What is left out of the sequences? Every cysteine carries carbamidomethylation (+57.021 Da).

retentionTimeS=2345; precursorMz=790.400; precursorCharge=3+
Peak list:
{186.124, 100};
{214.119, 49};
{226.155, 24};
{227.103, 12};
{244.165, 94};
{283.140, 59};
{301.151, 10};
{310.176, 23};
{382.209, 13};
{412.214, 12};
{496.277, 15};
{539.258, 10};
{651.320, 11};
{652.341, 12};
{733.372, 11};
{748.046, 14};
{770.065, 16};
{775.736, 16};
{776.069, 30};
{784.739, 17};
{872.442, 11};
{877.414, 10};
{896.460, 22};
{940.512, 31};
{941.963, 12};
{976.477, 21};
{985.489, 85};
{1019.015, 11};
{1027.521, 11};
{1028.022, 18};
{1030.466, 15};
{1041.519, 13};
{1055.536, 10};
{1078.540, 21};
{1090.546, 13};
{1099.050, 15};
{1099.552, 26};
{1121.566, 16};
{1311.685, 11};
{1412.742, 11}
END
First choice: NVSVPETTETGAKDPFSISVYK, probability 90%
Modifications: none | Chemical formula: C105H165N25O37 | Monoisotopic mass: 2368.1798 Da | Share of listed intensity explained: 52% | Bonds covered: 10 of 21 | Protein: UBL3-like ubiquitin domain-containing protein (CTHT_0039510, G0S4A8) | Protein positions: 136-157 | Residues the ladder does not order: N1-V2, P5-E6, T7-E9, G11-K13, P15-I18, S19-V20, Y21-K22
Fragment annotation:
186.124,a2+
214.119,b2+
227.103,internal-PE
283.140,b3-H2O+
301.151,b3+
310.176,y2+
382.209,b4-H2O+
496.277,y4+
872.442,y16++
940.512,y8+
976.477,y18-H2O++
985.489,y18++
1055.536,y9+
1078.540,y20++
1311.685,y12+
1412.742,y13+

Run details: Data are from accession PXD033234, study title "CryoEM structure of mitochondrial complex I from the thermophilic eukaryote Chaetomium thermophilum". The sample was obtained from Thermochaetoides thermophila. Purified complex I reduced with TCEP, alkylated with IAA, digested on S-Trap, C18 desalted; nanoLC on 50 cm C18 column, 45 min gradient, Orbitrap Fusion Lumos data-dependent HCD. Sample conditions: material: purified mitochondrial complex I. The protease here was trypsin. Instrument = Orbitrap Fusion Lumos; fragmentation = HCD.